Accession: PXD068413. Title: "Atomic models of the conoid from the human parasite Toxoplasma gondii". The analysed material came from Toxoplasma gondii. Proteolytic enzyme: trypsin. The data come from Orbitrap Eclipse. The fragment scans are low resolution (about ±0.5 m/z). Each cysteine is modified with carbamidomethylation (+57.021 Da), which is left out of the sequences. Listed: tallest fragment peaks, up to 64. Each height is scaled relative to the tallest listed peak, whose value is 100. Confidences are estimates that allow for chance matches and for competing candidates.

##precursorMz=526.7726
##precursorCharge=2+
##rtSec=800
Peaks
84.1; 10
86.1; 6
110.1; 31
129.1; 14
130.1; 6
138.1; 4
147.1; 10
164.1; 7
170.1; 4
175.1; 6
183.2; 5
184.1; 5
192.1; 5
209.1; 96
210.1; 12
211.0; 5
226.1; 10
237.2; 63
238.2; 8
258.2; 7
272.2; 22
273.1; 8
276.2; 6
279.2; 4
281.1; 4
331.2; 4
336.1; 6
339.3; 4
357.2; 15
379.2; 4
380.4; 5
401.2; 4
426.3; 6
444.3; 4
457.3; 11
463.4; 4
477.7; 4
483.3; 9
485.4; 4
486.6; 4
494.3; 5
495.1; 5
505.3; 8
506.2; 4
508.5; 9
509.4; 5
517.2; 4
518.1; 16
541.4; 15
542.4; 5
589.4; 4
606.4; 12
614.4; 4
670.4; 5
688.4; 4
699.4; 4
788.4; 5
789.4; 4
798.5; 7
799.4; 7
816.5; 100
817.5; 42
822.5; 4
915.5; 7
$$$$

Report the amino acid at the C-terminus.
Lysine, written K.

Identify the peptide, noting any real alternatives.
HVPLTNDEK
Confidence: 99%

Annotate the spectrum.
m/z 147.1: y1
m/z 276.2: y2
m/z 505.3: y4
m/z 606.4: y5
m/z 816.5: y7
m/z 915.5: y8
m/z 237.2: b2
m/z 129.1: y1-H2O
m/z 258.2: y2-H2O
m/z 589.4: y5-NH3
m/z 798.5: y7-H2O
m/z 209.1: a2
m/z 518.1: p-H2O++
m/z 86.1: L/I immonium
m/z 817.5: y7 isotope